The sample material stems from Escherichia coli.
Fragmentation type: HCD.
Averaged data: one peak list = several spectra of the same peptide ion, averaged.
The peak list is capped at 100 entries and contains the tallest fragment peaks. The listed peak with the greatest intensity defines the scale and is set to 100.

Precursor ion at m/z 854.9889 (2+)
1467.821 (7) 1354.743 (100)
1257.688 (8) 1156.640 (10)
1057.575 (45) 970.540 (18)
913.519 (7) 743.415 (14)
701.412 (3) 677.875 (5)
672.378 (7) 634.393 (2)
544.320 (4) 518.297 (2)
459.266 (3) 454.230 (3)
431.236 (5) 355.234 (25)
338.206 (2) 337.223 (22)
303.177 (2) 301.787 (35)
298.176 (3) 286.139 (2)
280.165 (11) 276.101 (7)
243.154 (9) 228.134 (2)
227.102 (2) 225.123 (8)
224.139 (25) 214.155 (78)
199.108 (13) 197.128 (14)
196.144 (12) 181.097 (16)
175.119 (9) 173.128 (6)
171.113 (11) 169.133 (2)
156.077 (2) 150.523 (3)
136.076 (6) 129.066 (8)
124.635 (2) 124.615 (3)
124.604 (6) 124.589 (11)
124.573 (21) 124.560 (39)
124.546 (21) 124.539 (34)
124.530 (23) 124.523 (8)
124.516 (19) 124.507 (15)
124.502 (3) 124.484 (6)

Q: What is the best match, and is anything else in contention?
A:
1) QIIPTVSGGLAQIQQR [secure]

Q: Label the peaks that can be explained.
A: internal-GL = 171.113 | y1 = 175.119 | internal-PT-H2O = 181.097 | internal-PT = 199.108 | a2 = 214.155 | b2-H2O = 224.139 | b2-NH3 = 225.123 | internal-GGL = 228.134 | internal-PTV-H2O = 280.165 | internal-PTV = 298.176 | y2 = 303.177 | b3-H2O = 337.223 | b3-NH3 = 338.206 | b3 = 355.234 | y3 = 431.236 | y4 = 544.320 | b6-H2O = 634.393 | y5 = 672.378 | y13^2+ = 677.875 | y6 = 743.415 | y8 = 913.519 | y9 = 970.540 | y10 = 1057.575 | y11 = 1156.640 | y12 = 1257.688 | y13 = 1354.743 | y14 = 1467.821

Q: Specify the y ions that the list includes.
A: y1, y2, y3, y4, y5, y6, y8, y9, y10, y11, y12, y13 and y14.

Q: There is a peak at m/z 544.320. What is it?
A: m/z 544.320 is y4: the last 4 residues (IQQR), charge 1+.

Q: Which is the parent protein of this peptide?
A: Intermembrane transport protein PqiB (pqiB, P43671), residues 405 to 420.

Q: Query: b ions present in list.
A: b3.